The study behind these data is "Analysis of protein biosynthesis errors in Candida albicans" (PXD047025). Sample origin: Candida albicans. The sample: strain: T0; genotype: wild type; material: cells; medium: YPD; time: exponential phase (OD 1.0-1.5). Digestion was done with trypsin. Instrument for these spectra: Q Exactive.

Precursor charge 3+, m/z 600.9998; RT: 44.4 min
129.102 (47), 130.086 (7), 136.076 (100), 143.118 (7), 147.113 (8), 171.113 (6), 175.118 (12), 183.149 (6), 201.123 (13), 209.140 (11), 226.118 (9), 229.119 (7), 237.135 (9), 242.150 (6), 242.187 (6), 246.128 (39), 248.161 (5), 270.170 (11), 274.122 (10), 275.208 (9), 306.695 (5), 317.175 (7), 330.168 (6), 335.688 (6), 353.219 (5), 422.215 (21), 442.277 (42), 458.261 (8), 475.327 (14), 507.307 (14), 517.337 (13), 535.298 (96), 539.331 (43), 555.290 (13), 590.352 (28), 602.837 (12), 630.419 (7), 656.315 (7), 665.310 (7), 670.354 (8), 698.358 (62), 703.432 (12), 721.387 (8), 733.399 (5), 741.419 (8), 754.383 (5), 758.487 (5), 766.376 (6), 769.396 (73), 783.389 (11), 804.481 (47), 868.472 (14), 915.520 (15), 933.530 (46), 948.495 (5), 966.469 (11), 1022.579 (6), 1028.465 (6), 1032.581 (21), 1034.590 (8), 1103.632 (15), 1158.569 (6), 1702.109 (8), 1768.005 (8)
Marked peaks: 147.113 [y1 +K], 275.208 [y2 +K], 475.327 [y4 +SL], 590.352 [y5 +D], 703.432 [y6 +I], 804.481 [y7 +T], 933.530 [y8 +E], 1032.581 [y9 +V], 1103.632 [y10 +A], 237.135 [b2 +HV], 422.215 [b4 +AN], 535.298 [b5 +L], 698.358 [b6 +Y], 769.396 [b7 +A], 868.472 [b8 +V], 129.102 [y1-H2O], 130.086 [y1-NH3], 915.520 [y8-H2O], 458.261 [y8-H2O²⁺], 209.140 [a2], 507.307 [a5], 143.118 [int. VA-CO], 171.113 [int. VA], 201.123 [int. SL], 229.119 [int. VE], 242.187 [int. LK], 330.168 [int. VET], 136.076 [Imm-Y]
Suggested sequence: HVANLYAVETIDSLKK
Probability correct: 0.99
PTMs: none
Formula: C81H133N21O25
Theoretical neutral mass: 1799.9781 Da
Share of listed intensity explained: 66%
Backbone bonds with an ion: 12 of 15
From protein: Pyridoxal phosphate homeostasis protein (CAALFM_C107510WA, A0A1D8PE30)
Order not fixed by the main ion series: H1-V2, A3-N4, S13-L14